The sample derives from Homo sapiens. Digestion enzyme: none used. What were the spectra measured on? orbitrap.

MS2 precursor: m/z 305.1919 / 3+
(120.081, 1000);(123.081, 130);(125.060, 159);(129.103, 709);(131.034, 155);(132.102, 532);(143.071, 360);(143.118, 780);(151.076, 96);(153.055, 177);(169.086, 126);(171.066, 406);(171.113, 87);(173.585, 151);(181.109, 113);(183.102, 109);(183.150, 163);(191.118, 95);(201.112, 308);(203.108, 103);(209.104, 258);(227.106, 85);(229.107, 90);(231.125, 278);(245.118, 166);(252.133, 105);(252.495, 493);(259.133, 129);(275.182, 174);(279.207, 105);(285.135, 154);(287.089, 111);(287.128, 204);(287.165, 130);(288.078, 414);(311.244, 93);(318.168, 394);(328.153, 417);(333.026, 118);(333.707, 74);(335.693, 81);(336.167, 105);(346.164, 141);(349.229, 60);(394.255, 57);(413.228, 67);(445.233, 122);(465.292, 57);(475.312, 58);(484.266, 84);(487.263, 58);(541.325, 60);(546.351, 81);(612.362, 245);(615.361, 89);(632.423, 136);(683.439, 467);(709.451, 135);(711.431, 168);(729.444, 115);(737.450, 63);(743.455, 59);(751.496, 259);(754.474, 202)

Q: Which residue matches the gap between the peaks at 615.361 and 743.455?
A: The two peaks differ by 128.094; this matches lysine (K), residue mass 128.095.

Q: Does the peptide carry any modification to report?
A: The answer is no.

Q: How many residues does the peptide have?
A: A total of 8 residues.

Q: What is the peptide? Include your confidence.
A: AVKKHFAL (99%)

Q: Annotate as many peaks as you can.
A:
120.081 → imm F
132.102 → y1
143.118 → a2
171.113 → b2
394.255 → int(KKH)
413.228 → int(KHF)
484.266 → int(KHFA)
487.263 → y4
541.325 → int(KKHF)
546.351 → b5-H2O
615.361 → y5
683.439 → a6
711.431 → b6
743.455 → y6